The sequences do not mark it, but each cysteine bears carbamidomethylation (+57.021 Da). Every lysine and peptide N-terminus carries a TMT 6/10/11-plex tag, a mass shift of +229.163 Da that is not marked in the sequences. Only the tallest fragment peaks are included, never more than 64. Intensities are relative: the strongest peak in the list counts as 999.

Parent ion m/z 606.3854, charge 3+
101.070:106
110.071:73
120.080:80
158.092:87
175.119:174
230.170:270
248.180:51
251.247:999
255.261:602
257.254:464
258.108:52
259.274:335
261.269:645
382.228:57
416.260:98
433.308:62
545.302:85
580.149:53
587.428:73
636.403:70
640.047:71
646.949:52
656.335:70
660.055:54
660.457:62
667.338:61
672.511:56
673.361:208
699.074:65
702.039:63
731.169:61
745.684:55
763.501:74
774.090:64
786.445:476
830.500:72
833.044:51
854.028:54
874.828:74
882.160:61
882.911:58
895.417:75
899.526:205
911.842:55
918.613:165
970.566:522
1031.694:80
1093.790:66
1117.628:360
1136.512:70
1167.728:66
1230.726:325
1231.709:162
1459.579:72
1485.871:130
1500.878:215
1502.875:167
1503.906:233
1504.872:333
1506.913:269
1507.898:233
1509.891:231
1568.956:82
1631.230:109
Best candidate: KLFAIIQEQLR
Conf.: 99%
Monoisotopic mass: 1816.1340 Da
Error: +0.2 ppm
Matched intensity: 33%
Backbone bonds with an ion: 9 of 10
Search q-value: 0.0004
Identified fragments:
- 970.566: y(8)+
- 786.445: y(6)+
- 1117.628: y(9)+
- 1230.726: y(10)+
- 230.170: cleaved tag
- 673.361: y(5)+
- 899.526: y(7)+
- 175.119: y(1)+
- 918.613: b(4)+
- 101.070: Imm-Q
- 416.260: y(3)+
- 158.092: y(1)-NH3+
- 545.302: y(4)+
- 1031.694: b(5)+
- 120.080: Imm-F
- 587.428: b(1)+
- 656.335: y(5)-NH3+
- 672.511: a(2)+

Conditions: The sample was taken from Mytilus galloprovincialis. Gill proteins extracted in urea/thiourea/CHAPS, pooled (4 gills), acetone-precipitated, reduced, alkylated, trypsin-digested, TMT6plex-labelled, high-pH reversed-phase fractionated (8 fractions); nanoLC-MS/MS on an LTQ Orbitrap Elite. Sample conditions: run type: fraction series; material: gills; mixed conditions: control, solvent control (acetone) and TDCPP 10 µg/L at 7 and 28 days; extract: high pH reversed-phase peptide fraction; fraction: fraction 8. The peptides result from digestion with trypsin. For these measurements the instrument was LTQ Orbitrap Elite.